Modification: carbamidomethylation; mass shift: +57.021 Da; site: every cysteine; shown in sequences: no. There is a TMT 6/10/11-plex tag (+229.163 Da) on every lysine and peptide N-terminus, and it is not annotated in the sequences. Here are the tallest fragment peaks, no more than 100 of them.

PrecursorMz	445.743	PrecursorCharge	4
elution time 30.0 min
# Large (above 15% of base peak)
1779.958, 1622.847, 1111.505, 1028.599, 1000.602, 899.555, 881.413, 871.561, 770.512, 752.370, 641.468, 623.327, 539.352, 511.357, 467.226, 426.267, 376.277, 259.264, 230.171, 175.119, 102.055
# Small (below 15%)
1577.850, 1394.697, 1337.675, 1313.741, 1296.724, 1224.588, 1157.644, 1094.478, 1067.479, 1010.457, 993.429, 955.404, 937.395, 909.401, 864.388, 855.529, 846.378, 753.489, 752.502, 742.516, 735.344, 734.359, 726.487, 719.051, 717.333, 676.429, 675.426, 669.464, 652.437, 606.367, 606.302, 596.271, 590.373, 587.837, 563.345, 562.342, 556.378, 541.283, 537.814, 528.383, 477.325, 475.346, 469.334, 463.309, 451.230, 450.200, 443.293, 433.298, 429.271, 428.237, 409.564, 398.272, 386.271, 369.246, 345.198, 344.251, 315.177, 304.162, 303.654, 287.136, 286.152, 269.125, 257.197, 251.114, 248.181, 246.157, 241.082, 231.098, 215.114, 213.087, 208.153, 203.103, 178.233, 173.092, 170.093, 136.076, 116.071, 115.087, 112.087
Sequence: RGLITEEERYER, very strong
Molecular formula: C73[13C]4H127N22[15N]O25 | Calculated mass: 1778.9478 Da | Protein's organism: Bacillus subtilis
Fragment annotation: [(1779.96, "parent"), (1111.51, "y8"), (752.37, "y5"), (899.56, "b6"), (175.12, "y1"), (539.35, "b3-17"), (641.47, "a4"), (467.23, "y3"), (871.56, "a6"), (426.27, "b2-17"), (1028.60, "b7"), (770.51, "b5"), (1000.60, "a7"), (230.17, "tag ion"), (623.33, "y4"), (102.06, "immonium E"), (881.41, "y6"), (528.38, "a3"), (752.50, "b5-18"), (1313.74, "b9"), (669.46, "b4"), (1394.70, "y11"), (1224.59, "y9"), (864.39, "y6-17"), (1010.46, "y7"), (742.52, "a5"), (304.16, "y2"), (136.08, "immonium Y"), (1157.64, "b8"), (735.34, "y5-17"), (606.30, "y4-17"), (386.27, "b1"), (734.36, "y5-18"), (443.29, "b2"), (652.44, "b4-17"), (112.09, "immonium R-17"), (556.38, "b3"), (203.10, "internal TE-28"), (231.10, "internal TE"), (1094.48, "y8-17"), (993.43, "y7-17"), (1337.68, "y10"), (286.15, "y2-18"), (1296.72, "b9-17"), (213.09, "internal TE-18"), (303.65, "y4-17(2+)"), (287.14, "y2-17"), (450.20, "y3-17"), (753.49, "b5-17")]

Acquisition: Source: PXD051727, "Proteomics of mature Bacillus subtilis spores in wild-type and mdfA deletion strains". Source organism: Bacillus subtilis PY79. Sample conditions: strain: PY79; material: mature spores; extract: high pH reversed-phase peptide fraction; fraction: 1. enzyme=trypsin. Instrument for these spectra: Orbitrap Fusion.